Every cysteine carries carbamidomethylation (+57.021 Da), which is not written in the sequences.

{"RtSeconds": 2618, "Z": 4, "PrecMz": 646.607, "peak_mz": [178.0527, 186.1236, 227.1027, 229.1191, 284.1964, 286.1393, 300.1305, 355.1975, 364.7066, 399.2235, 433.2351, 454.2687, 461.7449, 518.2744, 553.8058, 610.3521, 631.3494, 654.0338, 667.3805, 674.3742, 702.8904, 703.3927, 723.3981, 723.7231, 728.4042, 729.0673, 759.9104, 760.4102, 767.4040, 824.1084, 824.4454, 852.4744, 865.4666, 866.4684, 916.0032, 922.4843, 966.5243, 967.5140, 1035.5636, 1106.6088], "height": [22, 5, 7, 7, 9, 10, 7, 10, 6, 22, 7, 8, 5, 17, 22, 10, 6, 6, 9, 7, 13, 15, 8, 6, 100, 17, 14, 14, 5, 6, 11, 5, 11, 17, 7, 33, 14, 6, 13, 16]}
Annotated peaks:
ion	m/z
int PE	227.10
int LD	229.12
b3	284.20
int GLD	286.14
int NGGA	300.13
int PEK	355.20
y8++	364.71
b4	399.22
y9++	433.24
int PEKV	454.27
y10++	461.74
y6	518.27
y12++	553.81
y13++	610.35
y7	631.35
int PEKVNV	667.38
y15++	674.37
y16++	702.89
y16++ 13C	703.39
y8	728.40
y23+++	729.07
y17++	759.91
y17++ 13C	760.41
y24+++	767.40
y26+++	824.11
y26+++ 13C	824.45
b8	852.47
y9	865.47
y19++	866.47
y20++	916.00
y10	922.48
b9	966.52
y11	1035.56
y12	1106.61
Candidates:
1. LGLDPEKVNVNGGAIALGHPIGASGAR | 0.99
PTMs: none | Theoretical neutral mass: 2582.3929 Da | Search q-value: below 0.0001 | Precursor neutral mass: 2582.399 Da

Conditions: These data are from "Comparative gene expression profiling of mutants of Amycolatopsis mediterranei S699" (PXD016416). Organism of origin: Amycolatopsis mediterranei S699. Sample details: material: cells. The protein sample was treated with trypsin for digestion. Instrument = Q Exactive.